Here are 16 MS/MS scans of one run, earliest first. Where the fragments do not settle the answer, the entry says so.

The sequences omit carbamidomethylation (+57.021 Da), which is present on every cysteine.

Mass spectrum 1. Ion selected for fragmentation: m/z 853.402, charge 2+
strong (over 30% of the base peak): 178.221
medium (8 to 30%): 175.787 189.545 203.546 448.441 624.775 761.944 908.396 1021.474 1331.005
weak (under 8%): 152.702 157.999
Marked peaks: 908.396 -> y6+, 1021.474 -> y7+
Proposed peptide: TVFAEHISDECK(gg)R
Probability correct: 0.60
Alternatives: another sequence or form, probability 0.40

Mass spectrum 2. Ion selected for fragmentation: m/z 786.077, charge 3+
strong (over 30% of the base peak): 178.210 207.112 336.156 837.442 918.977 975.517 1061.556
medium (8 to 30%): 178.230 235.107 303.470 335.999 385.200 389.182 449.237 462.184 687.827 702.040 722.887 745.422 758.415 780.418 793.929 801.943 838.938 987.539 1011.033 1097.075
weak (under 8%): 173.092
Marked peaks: 173.092 -> internal AT, 207.112 -> a2+, 235.107 -> b2+, 336.156 -> b3+, 389.182 -> b4-H2O+, 449.237 -> internal TALY, 722.887 -> y11++, 758.415 -> y12++, 793.929 -> y13++, 837.442 -> y14++, 918.977 -> y15++, 975.517 -> y16++, 987.539 -> y7+, 1011.033 -> y17++, 1061.556 -> y18++, 1097.075 -> y19++
Proposed peptide: YATALYSAASKQNKLEQVEK(gg)
Probability correct: 0.55
Alternatives: YATALYSAASK(gg)QNKLEQVEK, probability 0.35; YATALYSAASKQNK(gg)LEQVEK, probability 0.10
The fragments leave the site open.

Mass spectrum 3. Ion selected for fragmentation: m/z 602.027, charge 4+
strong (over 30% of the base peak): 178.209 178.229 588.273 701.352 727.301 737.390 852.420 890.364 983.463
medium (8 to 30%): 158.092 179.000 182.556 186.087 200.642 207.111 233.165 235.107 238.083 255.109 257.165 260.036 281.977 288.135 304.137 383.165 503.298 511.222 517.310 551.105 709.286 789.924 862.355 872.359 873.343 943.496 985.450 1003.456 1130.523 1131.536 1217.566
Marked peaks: 158.092 -> internal NA-CO, 186.087 -> internal NA, 207.111 -> internal SF-CO, 235.107 -> internal SF, 383.165 -> b4+, 511.222 -> b5+, 517.310 -> y3+, 709.286 -> b7-H2O+, 727.301 -> b7+, 737.390 -> y5+, 852.420 -> y6+, 872.359 -> b8-H2O+, 873.343 -> b8-NH3+, 890.364 -> b8+, 983.463 -> y7+, 985.450 -> b9-H2O+, 1003.456 -> b9+, 1130.523 -> y8+, 1131.536 -> y8+ 13C, 1217.566 -> y9+
Proposed peptide: SGHTQTDYINASFMDGYK(gg)QK
Probability correct: 0.99
Calculated mass: 2404.0754 Da
Intensity explained: 61%

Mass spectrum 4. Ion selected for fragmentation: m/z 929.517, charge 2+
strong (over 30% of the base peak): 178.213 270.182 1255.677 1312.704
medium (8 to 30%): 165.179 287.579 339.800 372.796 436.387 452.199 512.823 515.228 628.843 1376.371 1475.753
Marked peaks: 270.182 -> b3+, 1255.677 -> y11+, 1312.704 -> y12+, 1475.753 -> y13+
Proposed peptide: GVLLYGPPGCGK(gg)TLIAK
Probability correct: 0.80
Alternatives: GVLLYGPPGCGKTLIAK(gg), probability 0.10
The fragments leave the site open.

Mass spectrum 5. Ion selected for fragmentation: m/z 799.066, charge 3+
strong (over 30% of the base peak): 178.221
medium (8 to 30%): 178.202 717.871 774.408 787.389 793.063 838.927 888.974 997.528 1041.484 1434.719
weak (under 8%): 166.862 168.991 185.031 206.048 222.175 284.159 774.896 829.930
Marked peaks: 717.871 -> y12++, 774.408 -> y13++, 793.063 -> precursor-H2O+++, 829.930 -> y14-H2O++, 838.927 -> y14++, 997.528 -> y17++, 1434.719 -> y12+
Proposed peptide: QSGEAFVELGSEDDVKMALK(gg)K
Probability correct: 0.25
Alternatives: QSGEAFVELGSEDDVK(gg)MALKK, probability 0.20; QSGEAFVELGSEDDVKMALKK(gg), probability 0.15; another sequence or form, probability 0.40
The fragments leave the site open.

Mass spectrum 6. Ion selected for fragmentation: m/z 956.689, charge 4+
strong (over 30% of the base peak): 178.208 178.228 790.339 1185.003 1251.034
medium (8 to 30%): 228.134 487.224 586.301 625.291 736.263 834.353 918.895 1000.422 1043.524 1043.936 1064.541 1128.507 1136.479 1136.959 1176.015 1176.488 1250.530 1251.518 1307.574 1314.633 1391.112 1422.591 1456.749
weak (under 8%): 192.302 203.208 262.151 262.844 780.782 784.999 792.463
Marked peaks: 228.134 -> b2+, 262.151 -> y2+, 586.301 -> b5+, 625.291 -> y5+, 790.339 -> y21+++, 918.895 -> y16++, 1000.422 -> y17++, 1043.524 -> b8+, 1043.936 -> y18++, 1136.479 -> y20++, 1176.015 -> y21-H2O++, 1176.488 -> y21-NH3++, 1185.003 -> y21++, 1250.530 -> y22++, 1251.034 -> y22++ 13C, 1391.112 -> y25++, 1422.591 -> y12+
Proposed peptide: LNVCVSK(gg)QPAIMPGQSYGLEDGSCSYKDFSESR
Probability correct: 0.90
Calculated mass: 3822.7288 Da
Intensity explained: 59%

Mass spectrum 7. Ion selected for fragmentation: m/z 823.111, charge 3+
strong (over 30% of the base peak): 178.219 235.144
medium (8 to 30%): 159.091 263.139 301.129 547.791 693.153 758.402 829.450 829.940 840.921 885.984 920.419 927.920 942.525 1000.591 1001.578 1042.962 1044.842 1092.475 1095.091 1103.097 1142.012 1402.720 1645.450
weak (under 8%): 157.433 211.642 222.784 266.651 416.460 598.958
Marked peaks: 235.144 -> a2+, 263.139 -> b2+, 758.402 -> y14++, 829.450 -> y16++, 885.984 -> y17++, 942.525 -> y18++, 1000.591 -> y8+, 1103.097 -> y21++, 1402.720 -> y13+
Proposed peptide: YVASYLLAALGGNSSPSAKDIK(gg)K
Probability correct: 0.45
Alternatives: YVASYLLAALGGNSSPSAK(gg)DIKK, probability 0.40; another sequence or form, probability 0.15
The fragments leave the site open.

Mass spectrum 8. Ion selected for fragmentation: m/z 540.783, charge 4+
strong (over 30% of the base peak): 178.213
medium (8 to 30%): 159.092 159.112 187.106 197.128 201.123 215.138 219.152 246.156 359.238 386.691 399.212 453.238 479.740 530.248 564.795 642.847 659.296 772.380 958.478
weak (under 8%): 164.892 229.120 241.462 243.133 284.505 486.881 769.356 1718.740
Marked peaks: 159.112 -> internal SV-CO, 187.106 -> internal SV, 201.123 -> internal IS, 215.138 -> a2+, 229.120 -> internal LD, 243.133 -> b2+, 386.691 -> y6++, 399.212 -> y3+, 453.238 -> b4-H2O+, 479.740 -> y8++, 530.248 -> y4+, 564.795 -> y10++, 642.847 -> y12++, 659.296 -> y5+, 772.380 -> y6+, 958.478 -> y8+
Proposed peptide: ELLDYK(gg)GVGISVLEMSHR
Probability correct: 0.90
Calculated mass: 2159.1045 Da
Intensity explained: 55%

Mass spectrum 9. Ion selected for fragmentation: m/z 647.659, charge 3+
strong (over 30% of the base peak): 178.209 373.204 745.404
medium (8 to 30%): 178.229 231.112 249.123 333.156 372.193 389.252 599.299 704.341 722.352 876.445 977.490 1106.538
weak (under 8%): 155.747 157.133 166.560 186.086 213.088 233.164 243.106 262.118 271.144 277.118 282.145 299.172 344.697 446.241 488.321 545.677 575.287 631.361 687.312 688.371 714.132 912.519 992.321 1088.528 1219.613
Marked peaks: 186.086 -> internal NA, 249.123 -> a2+, 262.118 -> internal FN, 277.118 -> b2+, 299.172 -> internal NAI, 333.156 -> internal FNA, 372.193 -> b3-H2O+, 373.204 -> y5++, 389.252 -> y2+, 446.241 -> internal LFNA, 488.321 -> y3+, 599.299 -> internal PCVK(gg), 704.341 -> b6-H2O+, 722.352 -> b6+, 745.404 -> y5+, 876.445 -> y6+, 977.490 -> y7+, 1088.528 -> y8-H2O+, 1106.538 -> y8+, 1219.613 -> y9+
Proposed peptide: EFLFNAIETMPCVK(gg)K
Probability correct: 0.90
Alternatives: EFLFNAIETMPCVKK(gg), probability 0.10
The fragments leave the site open.
Calculated mass: 1939.9536 Da
Intensity explained: 70%

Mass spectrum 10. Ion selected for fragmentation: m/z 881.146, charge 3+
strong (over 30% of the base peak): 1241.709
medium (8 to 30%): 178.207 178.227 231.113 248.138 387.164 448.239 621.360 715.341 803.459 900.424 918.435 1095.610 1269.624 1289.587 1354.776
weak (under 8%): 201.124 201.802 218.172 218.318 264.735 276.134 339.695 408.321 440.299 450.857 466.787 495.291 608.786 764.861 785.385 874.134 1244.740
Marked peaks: 201.124 -> y2-NH3+, 248.138 -> a2+, 276.134 -> b2+, 387.164 -> b3-NH3+, 448.239 -> y4+, 621.360 -> y10++, 715.341 -> b6-NH3+, 785.385 -> b7-H2O+, 803.459 -> y6+, 900.424 -> b8-H2O+, 918.435 -> b8+, 1241.709 -> y10+, 1269.624 -> b11-H2O+, 1354.776 -> y11+
Proposed peptide: QFQSQLADLQQLPDILK(gg)ITEAK
Probability correct: 0.90
Calculated mass: 2640.4123 Da
Intensity explained: 60%

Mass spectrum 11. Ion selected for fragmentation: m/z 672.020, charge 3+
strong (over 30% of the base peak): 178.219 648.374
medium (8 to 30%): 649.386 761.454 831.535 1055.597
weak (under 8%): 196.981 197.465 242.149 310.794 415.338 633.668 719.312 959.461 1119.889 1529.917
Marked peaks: 648.374 -> y6+, 761.454 -> y7+, 959.461 -> b7+, 1055.597 -> y9+
Proposed peptide: K(gg)CDISLQFFLPFSLGK
Probability correct: 0.60
Alternatives: another sequence or form, probability 0.40

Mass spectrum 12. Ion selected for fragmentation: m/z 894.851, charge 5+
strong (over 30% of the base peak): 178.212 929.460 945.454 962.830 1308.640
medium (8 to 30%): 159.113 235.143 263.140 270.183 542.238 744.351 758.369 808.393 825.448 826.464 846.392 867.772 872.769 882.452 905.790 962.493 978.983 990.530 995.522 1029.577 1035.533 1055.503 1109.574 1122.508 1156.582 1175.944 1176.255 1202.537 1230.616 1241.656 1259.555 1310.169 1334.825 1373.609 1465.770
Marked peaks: 235.143 -> a2+, 263.140 -> b2+, 270.183 -> internal IVG, 542.238 -> internal PCGNI, 808.393 -> y14++, 846.392 -> b7+, 872.769 -> y22+++, 905.790 -> y23+++, 929.460 -> y15++, 945.454 -> b8+, 962.493 -> y25+++, 962.830 -> y25+++ 13C, 978.983 -> y16++, 995.522 -> y26+++, 1035.533 -> y17++, 1175.944 -> y31+++, 1202.537 -> b10+, 1230.616 -> y20++, 1259.555 -> b11+, 1308.640 -> y22++, 1373.609 -> b12+
Proposed peptide: YVEPIEDVPCGNIVGLVGVDQFLVK(gg)TGTITTFEHAHNMR
Probability correct: 0.90
Calculated mass: 4469.2148 Da
Intensity explained: 55%

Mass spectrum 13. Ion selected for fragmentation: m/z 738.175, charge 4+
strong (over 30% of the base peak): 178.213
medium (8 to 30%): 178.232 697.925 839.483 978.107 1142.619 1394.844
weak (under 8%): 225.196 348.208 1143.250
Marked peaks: 348.208 -> b3+, 697.925 -> y11++, 839.483 -> b8-H2O+, 1142.619 -> b11+, 1394.844 -> y11+
Proposed peptide: LPHLPGLEDLGIQATPLELK(gg)AIEVLR
Probability correct: 0.60
Alternatives: another sequence or form, probability 0.40

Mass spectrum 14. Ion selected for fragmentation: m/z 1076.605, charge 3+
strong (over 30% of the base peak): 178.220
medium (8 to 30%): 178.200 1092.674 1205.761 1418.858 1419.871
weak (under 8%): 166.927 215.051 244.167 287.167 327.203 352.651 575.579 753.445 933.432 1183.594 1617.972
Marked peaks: 244.167 -> y2+, 327.203 -> internal LGGV, 1092.674 -> y10+, 1183.594 -> b9+, 1205.761 -> y11+, 1418.858 -> y14+, 1419.871 -> y14+ 13C, 1617.972 -> y16+
Proposed peptide: NDEELNK(gg)LLGGVTIAQGGVLPNIQAVLLPK
Probability correct: 0.60
Alternatives: another sequence or form, probability 0.40

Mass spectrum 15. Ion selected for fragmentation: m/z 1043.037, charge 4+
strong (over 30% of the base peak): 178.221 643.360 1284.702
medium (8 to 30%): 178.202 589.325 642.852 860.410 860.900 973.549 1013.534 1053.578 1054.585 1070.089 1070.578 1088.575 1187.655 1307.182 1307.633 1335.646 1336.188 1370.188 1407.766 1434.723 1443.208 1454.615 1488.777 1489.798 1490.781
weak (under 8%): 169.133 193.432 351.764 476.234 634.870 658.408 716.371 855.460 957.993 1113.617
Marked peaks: 476.234 -> y4+, 589.325 -> y5+, 642.852 -> y12++, 643.360 -> b11++, 973.549 -> y9+, 1013.534 -> b18++, 1053.578 -> b9-H2O+, 1070.089 -> b19++, 1070.578 -> y10-H2O+, 1088.575 -> y10+, 1187.655 -> y11+, 1284.702 -> y12+, 1434.723 -> b25-NH3++, 1443.208 -> b25++, 1488.777 -> y14+
Proposed peptide: K(gg)IQSLGDSKTIPGDTAWLLYDTYGFPVDLTGLIAEEK
Probability correct: 0.45
Alternatives: KIQSLGDSK(gg)TIPGDTAWLLYDTYGFPVDLTGLIAEEK, probability 0.40
The fragments leave the site open.

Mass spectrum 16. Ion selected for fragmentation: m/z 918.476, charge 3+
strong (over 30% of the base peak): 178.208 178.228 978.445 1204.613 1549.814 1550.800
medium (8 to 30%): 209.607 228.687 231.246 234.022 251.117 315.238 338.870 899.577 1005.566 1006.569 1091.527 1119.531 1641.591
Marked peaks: 978.445 -> b9+, 1005.566 -> y8+, 1006.569 -> y8+ 13C, 1091.527 -> b10+, 1204.613 -> b11+, 1549.814 -> y12+
Proposed peptide: HEPIGVCGQIIPWNFPLLMFAWK
Probability correct: 0.60
Alternatives: another sequence or form, probability 0.40

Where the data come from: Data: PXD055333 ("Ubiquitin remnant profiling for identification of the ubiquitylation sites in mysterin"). This sample is of Homo sapiens origin. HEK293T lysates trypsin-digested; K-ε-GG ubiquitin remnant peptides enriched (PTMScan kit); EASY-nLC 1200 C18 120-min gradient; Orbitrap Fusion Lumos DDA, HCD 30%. The sample: strain: HEK293T; material: cells; genotype: mysterin RING finger mutant (H4014N) overexpression; extract: K-ε-GG ubiquitin remnant peptide enrichment. Enzyme: trypsin. Recorded with HCD fragmentation (instrument: Orbitrap Fusion Lumos).